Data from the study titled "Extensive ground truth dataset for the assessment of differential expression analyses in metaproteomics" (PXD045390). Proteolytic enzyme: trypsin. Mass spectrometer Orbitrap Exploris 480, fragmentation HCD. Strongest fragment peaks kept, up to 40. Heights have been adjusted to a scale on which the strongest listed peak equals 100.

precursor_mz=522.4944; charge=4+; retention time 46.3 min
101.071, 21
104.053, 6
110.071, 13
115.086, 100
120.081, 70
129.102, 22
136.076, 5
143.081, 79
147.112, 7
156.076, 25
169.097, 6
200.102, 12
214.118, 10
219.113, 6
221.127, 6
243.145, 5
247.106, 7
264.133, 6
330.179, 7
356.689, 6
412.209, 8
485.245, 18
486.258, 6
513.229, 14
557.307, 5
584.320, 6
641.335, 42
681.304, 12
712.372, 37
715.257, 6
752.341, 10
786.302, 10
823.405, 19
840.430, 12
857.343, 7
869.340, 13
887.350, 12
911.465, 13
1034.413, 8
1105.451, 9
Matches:
#1 AAAAC(+57.02)HSGMATFAQAGVSNKH - 99%
Chemical formula: C86H135N29O28S2 | Precursor mass error: +0.6 ppm | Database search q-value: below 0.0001
What each peak is:
  115.086 a2
  143.081 b2
  120.081 imm. F
  641.335 y6
  712.372 y7
  156.076 y1
  101.071 imm. Q
  823.405 y8-NH3
  485.245 y4
  110.071 imm. H
  911.465 y9
  840.430 y8
  200.102 internal AQ
  214.118 b3
  412.209 y8-NH3++
  330.179 internal SNK
  857.343 b9
  104.053 imm. M
  356.689 y7++
  219.113 internal FA
  243.145 internal NK